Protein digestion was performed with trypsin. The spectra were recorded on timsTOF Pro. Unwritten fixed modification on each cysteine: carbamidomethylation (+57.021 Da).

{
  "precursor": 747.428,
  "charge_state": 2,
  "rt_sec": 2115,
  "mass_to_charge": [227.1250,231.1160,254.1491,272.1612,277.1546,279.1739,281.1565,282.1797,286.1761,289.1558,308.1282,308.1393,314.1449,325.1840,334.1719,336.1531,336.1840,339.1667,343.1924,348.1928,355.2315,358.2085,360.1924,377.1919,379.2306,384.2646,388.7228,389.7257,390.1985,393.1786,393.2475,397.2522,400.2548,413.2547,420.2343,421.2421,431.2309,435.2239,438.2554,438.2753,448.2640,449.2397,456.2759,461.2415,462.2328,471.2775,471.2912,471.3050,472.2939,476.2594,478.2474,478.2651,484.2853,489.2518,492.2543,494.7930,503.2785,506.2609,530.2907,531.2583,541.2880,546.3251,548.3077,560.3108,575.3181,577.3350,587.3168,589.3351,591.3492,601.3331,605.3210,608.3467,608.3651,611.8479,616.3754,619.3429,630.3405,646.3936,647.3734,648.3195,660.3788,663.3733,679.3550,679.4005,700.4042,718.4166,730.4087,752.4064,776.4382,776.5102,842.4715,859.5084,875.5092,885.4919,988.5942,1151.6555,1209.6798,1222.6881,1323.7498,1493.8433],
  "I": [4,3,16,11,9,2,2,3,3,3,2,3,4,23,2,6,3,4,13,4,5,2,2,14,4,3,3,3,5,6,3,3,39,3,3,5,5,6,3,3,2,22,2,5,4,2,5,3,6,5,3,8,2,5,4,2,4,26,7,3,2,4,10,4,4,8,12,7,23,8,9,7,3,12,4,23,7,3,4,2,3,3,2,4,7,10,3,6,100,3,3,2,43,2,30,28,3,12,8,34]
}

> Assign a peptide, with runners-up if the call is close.
GITAYLVPAHAPGVK
Confidence: high, 99%

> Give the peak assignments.
776.4382: y8, 875.5092: y9, 400.2548: y4, 1493.8433: precursor, 988.5942: y10, 1151.6555: y11, 506.2609: b5, 591.3492: a6, 325.1840: b4-H2O, 619.3429: b6, 449.2397: int ITAY, 254.1491: b3-H2O, 377.1919: int PAHA, 343.1924: b4, 611.8479: y12++, 1222.6881: y12, 587.3168: b12-H2O++, 272.1612: b3, 718.4166: b7, 277.1546: int YL, 1323.7498: y13, 601.3331: b6-H2O, 478.2651: a5, 608.3467: y6, 700.4042: b7-H2O, 336.1531: int TAY, 471.2912: y5, 348.1928: int AYL, 503.2785: b10-H2O++, 286.1761: y3-NH3, 438.2554: y9++, 388.7228: y8++, 494.7930: y10++

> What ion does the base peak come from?
m/z 776.4382, ion y8, the last 8 residues (PAHAPGVK), charge 1+.